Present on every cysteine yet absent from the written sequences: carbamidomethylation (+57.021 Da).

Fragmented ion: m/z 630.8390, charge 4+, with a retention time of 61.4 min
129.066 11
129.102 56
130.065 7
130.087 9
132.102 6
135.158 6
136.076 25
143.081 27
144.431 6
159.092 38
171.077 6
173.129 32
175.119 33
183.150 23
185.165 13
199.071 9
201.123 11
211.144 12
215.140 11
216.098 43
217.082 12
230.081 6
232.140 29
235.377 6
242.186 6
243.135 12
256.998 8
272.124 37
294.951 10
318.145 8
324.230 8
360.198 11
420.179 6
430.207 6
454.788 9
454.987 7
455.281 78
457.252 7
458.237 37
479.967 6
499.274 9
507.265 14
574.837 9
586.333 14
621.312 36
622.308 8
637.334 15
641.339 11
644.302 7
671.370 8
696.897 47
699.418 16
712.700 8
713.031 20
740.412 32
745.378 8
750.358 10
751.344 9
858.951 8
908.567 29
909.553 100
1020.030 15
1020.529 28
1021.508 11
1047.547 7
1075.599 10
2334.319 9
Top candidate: AAELPPGNYRLVVFELENFQGR via the M+1 peak (fair); or AAELPPGN[Deamidated]YRLVVFELENFQGR (speculative)
The 1 Da shift has two readings: isotope or deamidation.
Organism: Homo sapiens; Measured neutral mass: 2519.327 Da (M+1 peak)
Labelled peaks, taking the likeliest candidate: imm Y at 136.076, b2 at 143.081, y1 at 175.119, y2 at 232.140, b3 at 272.124, y3 at 360.198, y4 at 507.265, y5 at 621.312, b12²⁺ at 641.339, y6 at 750.358

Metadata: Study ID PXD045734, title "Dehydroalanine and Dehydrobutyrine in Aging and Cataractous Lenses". The sample under study is from Homo sapiens. Conditions of this sample: material: lens fiber cells; extract: urea-insoluble fraction; lens region: outer nucleus. Cleaved with trypsin. Recorded with HCD fragmentation (instrument: Q Exactive).